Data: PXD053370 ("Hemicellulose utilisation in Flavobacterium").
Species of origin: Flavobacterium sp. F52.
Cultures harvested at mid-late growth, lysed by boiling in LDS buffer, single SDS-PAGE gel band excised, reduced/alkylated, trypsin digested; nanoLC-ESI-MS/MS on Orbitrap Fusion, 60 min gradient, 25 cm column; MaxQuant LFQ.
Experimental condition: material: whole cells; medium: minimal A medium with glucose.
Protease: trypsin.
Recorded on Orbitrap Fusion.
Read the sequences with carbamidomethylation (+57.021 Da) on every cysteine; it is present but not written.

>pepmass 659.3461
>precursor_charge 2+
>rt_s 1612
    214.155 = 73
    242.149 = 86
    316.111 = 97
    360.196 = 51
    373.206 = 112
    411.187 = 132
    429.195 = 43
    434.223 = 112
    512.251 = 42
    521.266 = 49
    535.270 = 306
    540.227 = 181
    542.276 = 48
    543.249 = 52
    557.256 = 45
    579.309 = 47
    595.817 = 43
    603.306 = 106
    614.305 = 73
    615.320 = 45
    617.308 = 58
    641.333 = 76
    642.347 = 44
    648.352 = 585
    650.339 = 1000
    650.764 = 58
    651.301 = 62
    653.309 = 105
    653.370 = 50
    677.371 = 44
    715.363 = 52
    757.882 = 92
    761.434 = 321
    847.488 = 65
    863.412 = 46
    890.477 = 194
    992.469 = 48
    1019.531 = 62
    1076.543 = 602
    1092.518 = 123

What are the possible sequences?
1) QIGEEIITDTAK - very strong

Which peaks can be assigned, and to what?
214.16 = a2; 242.15 = b2; 316.11 = int GEE; 411.19 = b4-NH3; 429.20 = int IGEE; 434.22 = y4; 535.27 = y5; 540.23 = b5-NH3; 557.26 = b5; 648.35 = y6; 650.34 = prec-H2O++; 653.31 = b6-NH3; 761.43 = y7; 890.48 = y8; 1019.53 = y9; 1076.54 = y10

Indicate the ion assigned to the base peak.
The ion observed at m/z 650.339 is prec-H2O++. It represents the whole peptide after loss of water.